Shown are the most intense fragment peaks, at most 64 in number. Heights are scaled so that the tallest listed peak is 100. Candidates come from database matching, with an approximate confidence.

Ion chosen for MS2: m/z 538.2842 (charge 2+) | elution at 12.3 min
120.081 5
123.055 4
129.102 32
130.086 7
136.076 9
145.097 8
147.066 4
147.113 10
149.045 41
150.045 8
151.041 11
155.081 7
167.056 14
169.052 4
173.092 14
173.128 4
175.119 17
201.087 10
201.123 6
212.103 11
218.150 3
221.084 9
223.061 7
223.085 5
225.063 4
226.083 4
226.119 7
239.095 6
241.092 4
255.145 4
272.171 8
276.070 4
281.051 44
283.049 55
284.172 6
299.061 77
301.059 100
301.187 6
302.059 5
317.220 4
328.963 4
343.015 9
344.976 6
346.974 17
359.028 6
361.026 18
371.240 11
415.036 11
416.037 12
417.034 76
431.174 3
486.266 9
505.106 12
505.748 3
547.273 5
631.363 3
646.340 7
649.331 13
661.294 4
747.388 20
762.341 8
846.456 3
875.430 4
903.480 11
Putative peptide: ATGVTVDDVAK
How sure: 0.90
Molecular formula: C45H78N12O18
Calculated mass: 1074.5557 Da
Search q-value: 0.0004
Measured neutral mass: 1074.554 Da
Residues whose order the peaks leave open: A1-T2
Peak assignments:
- y1-H2O, 129.102
- y1-NH3, 130.086
- a2, 145.097
- y1, 147.113
- b2-H2O, 155.081
- b2, 173.092
- y2-NH3, 201.123
- b3-H2O, 212.103
- y2, 218.150
- y3, 317.220
- y5, 547.273
- y6, 646.340
- y7, 747.388
- y8, 846.456
- y9, 903.480

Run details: The protease used was trypsin. The fragmentation method was HCD, and the measurements were made on Q Exactive HF.